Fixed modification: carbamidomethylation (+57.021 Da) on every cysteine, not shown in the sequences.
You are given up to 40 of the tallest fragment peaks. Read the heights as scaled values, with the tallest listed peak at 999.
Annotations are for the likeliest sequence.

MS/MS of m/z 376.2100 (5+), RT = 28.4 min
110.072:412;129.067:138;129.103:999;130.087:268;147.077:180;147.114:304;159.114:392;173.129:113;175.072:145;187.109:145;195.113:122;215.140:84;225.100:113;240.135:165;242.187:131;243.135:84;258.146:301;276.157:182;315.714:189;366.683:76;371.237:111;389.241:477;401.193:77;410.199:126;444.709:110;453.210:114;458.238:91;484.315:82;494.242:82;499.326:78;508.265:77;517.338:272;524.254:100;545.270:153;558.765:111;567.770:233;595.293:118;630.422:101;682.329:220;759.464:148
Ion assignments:
immonium H 110.072
y1-H2O+ 129.103
y1-NH3+ 130.087
y1+ 147.114
a2+ 173.129
y2-H2O+ 258.146
y2+ 276.157
y5++ 315.714
y3+ 389.241
internal HSVE 453.210
internal SVDR 458.238
internal EIKI 484.315
y4-H2O+ 499.326
internal VDRH 508.265
y4+ 517.338
y5+ 630.422
y6+ 759.464
Sequence: LSSVDRHHSVEIKIEK - highly likely
Modifications: none
Share of listed intensity explained: 57%
Cleavages seen: 6 of 15
Precursor neutral mass: 1876.014 Da

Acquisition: Origin (species): Homo sapiens. enzyme=trypsin. The peptide ions were fragmented by HCD.